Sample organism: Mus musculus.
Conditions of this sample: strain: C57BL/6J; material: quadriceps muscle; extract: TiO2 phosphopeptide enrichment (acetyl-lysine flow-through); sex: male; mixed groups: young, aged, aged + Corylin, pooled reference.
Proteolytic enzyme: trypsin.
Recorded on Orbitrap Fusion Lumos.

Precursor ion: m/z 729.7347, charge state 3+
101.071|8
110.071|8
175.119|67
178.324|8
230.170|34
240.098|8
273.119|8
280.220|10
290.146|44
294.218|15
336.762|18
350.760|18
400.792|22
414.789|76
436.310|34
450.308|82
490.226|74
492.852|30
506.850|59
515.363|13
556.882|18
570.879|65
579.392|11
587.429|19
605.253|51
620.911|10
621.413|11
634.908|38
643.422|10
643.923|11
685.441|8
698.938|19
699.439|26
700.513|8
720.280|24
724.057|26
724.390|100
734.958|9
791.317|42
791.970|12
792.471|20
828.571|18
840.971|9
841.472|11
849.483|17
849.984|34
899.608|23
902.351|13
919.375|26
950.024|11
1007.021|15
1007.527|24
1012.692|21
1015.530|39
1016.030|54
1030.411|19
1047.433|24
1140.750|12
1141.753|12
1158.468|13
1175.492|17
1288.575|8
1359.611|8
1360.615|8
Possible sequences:
* [TMT6plex]-K[TMT6plex]IQALQQQADDAEDR (confidence 99%)
PTMs: a TMT 6/10/11-plex tag on the N-terminus and a TMT 6/10/11-plex tag on K1 | Chemical formula: C86[13C]8H157N25[15N]2O32 | Monoisotopic mass: 2186.1697 Da | Explained intensity: 70% | Cleavages seen: 13 of 14 | From protein: Tropomyosin alpha-4 chain (Tpm4, Q6IRU2) | Residues whose order the peaks leave open: A12-E13
Fragment matches: Q immonium at 101.07, y1 at 175.12, tag ion at 230.17, y2-NH3 at 273.12, y2 at 290.15, b1^2+ at 294.22, b2^2+ at 350.76, b3^2+ at 414.79, b4^2+ at 450.31, y4 at 490.23, b5^2+ at 506.85, b6^2+ at 570.88, b1 at 587.43, y5 at 605.25, b7^2+ at 634.91, b8^2+ at 698.94, b8^2+ M+1 at 699.44, b2 at 700.51, y6 at 720.28, p-NH3^3+ at 724.06, y7 at 791.32, b10^2+ at 791.97, b10^2+ M+1 at 792.47, b3 at 828.57, b11-NH3^2+ at 840.97, b11-NH3^2+ M+1 at 841.47, b11^2+ at 849.48, b11^2+ M+1 at 849.98, b4 at 899.61, y8-NH3 at 902.35, y8 at 919.38, b5 at 1012.69, y9-NH3 at 1030.41, y9 at 1047.43, b6 at 1140.75, b6 M+1 at 1141.75, y10-NH3 at 1158.47, y10 at 1175.49, y11 at 1288.58, y12 at 1359.61, y12 M+1 at 1360.62